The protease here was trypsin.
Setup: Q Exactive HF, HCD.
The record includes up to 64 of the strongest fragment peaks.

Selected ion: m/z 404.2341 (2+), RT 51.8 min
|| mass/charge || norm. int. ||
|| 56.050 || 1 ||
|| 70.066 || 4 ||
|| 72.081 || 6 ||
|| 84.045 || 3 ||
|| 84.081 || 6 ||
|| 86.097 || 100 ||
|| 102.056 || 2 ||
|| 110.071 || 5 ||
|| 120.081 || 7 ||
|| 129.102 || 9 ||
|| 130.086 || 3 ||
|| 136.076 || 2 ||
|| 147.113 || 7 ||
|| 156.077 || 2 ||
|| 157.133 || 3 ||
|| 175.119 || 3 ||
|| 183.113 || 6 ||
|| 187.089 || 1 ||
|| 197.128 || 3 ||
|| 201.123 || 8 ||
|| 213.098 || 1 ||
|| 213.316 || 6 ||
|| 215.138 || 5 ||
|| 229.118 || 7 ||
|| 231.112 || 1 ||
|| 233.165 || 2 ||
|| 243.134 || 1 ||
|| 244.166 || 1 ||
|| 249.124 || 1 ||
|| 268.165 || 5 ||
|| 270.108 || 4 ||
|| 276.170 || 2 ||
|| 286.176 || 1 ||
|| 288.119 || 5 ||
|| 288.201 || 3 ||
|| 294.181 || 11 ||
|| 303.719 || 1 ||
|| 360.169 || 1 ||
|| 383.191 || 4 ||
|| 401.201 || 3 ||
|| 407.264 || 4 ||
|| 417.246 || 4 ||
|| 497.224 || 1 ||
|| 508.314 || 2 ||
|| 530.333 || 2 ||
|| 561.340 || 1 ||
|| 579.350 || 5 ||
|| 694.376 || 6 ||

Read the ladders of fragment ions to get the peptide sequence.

The precursor is at m/z 404.2341, its charge is 2+, and its neutral mass is 806.454 Da.

y ions, from the C-terminus, starting at water plus a proton (19.018):
y1 147.113: +128.095 = K
y2 294.181: +147.068 = F
y3 407.264: +113.083 = L/I
y4 508.314: +101.050 = T
y5 579.350: +71.036 = A
y6 694.376: +115.026 = D
Gap from the last y ion to MH+: 113.08 = L/I

From a start of one proton (1.007), the b ions read from the N-terminal end:
b2 229.118: +228.111 = a gap consistent with D + L/I, or E + V, or M + P
b4 401.201: +172.083 = a gap consistent with A + T
From the final b ion to the full peptide (MH+, water subtracted): 388.25 = a stretch that the mass alone does not identify

matched_peptide = LDATLFK; calculated_mass = 806.454 Da. Note that the steps do not separate L from I.

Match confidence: 0.99
Annotation: 147.11: y1, 294.18: y2, 407.26: y3, 508.31: y4, 579.35: y5, 694.38: y6, 229.12: b2, 401.20: b4, 129.10: y1-H2O, 130.09: y1-NH3, 276.17: y2-H2O, 561.34: y5-H2O, 383.19: b4-H2O, 201.12: a2, 197.13: TL-H2O internal, 215.14: TL internal, 268.17: ATL-H2O internal, 270.11: DAT-H2O internal, 286.18: ATL internal, 288.12: DAT internal, 84.08: Imm-K-NH3, 86.10: Imm-L/I, 120.08: Imm-F